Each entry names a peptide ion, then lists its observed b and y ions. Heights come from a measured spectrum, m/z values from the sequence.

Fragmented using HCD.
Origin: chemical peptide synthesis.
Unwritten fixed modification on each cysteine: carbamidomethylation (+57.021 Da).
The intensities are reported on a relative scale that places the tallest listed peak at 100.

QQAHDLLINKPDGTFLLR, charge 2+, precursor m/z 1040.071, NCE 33
175.1190|28 = y1;
257.1244|6 = b2;
328.1616|9 = b3;
465.2205|11 = b4;
580.2474|13 = b5;
637.3668|11 = y11^2;
693.3315|19 = b6;
706.4246|87 = y6;
806.4155|21 = b7;
807.9643|6 = y14^2;
876.4938|15 = y15^2;
912.0123|23 = y16^2;
918.5043|100 = y8;
919.4996|38 = b8;
1046.5994|36 = y9;
1160.6422|77 = y10;
1161.6375|32 = b10;
1273.7263|61 = y11;
1386.8103|49 = y12;
1499.8944|39 = y13;
1614.9214|32 = y14;
1751.9802|11 = y15;
1823.0173|6 = y16

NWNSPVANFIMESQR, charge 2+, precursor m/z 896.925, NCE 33
175.1190|16 = y1;
301.1295|57 = b2;
303.1775|5 = y2;
390.2096|20 = y3;
415.1725|18 = b3;
502.2045|8 = b4;
519.2521|10 = y4;
599.2573|1 = b5;
646.3268|3 = y11^2;
650.2927|27 = y5;
698.3256|2 = b6;
763.3767|20 = y6;
910.4451|19 = y7;
1024.4880|27 = y8;
1095.5251|44 = y9;
1194.5936|11 = y10;
1274.5986|5 = b11;
1291.6464|100 = y11;
1378.6783|37 = y12;
1492.7213|33 = y13

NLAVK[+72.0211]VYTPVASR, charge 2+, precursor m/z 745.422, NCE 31
175.1190|63 = y1;
228.1343|97 = b2;
299.1714|100 = b3;
398.2398|20 = b4;
529.3093|44 = y5;
546.8060|12 = y9^2;
598.3559|12 = b5;
630.3569|14 = y6;
688.4008|5 = y12^2;
697.4243|1 = b6;
793.4203|77 = y7;
892.4887|67 = y8;
1092.6047|97 = y9;
1191.6732|79 = y10;
1262.7103|26 = y11

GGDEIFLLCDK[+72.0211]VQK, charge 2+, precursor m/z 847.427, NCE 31
115.0502|6 = b2;
147.1128|64 = y1;
230.0771|67 = b3;
275.1714|22 = y2;
359.1198|100 = b4;
374.2398|29 = y3;
472.2038|49 = b5;
574.3559|24 = y4;
619.2722|21 = b6;
689.3828|34 = y5;
732.3563|7 = b7;
732.8920|41 = y11^2;
845.4404|2 = b8;
1222.6500|1 = y9

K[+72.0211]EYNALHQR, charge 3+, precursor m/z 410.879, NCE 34
175.1190|100 = y1;
220.6219|24 = y3^2;
277.1639|14 = y4^2;
303.1775|33 = y2;
312.6824|3 = y5^2;
330.1660|15 = b2;
369.7039|7 = y6^2;
440.2365|92 = y3;
451.2356|5 = y7^2;
493.2293|8 = b3;
553.3205|41 = y4;
607.2722|5 = b4;
624.3576|28 = y5;
678.3093|7 = b5;
738.4006|32 = y6;
901.4639|3 = y7